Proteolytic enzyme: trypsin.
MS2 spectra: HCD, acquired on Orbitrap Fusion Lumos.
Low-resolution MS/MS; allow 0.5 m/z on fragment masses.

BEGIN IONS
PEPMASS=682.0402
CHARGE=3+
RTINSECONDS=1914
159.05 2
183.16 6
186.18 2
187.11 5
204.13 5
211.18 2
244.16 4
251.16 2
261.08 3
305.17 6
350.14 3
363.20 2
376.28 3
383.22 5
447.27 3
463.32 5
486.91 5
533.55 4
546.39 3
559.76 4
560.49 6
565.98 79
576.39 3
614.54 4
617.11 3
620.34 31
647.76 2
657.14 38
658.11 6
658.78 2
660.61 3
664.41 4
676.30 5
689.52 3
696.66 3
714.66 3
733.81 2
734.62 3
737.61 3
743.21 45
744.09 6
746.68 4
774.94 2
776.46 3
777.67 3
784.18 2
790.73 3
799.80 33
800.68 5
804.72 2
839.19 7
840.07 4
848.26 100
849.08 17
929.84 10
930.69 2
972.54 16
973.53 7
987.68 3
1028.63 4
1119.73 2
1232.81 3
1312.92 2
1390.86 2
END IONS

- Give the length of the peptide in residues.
  Residues: 19.

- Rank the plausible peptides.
  - ADYPIGDKRPELILSATGK [0.99]

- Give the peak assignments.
  y16^2 at 848.26 | y16^3 at 565.98 | y14^2 at 743.21 | y12^2 at 657.14 | y15^2 at 799.80 | y17^3 at 620.34 | y17^2 at 929.84 | y3 at 305.17 | y2 at 204.13 | y5 at 463.32 | y10 at 1028.63 | y13^2 at 714.66 | b3 at 350.14 | y6 at 576.39 | y4 at 376.28 | b4 at 447.27 | y7 at 689.52 | a2 at 159.05 | y12 at 1312.92 | y2-18 at 186.18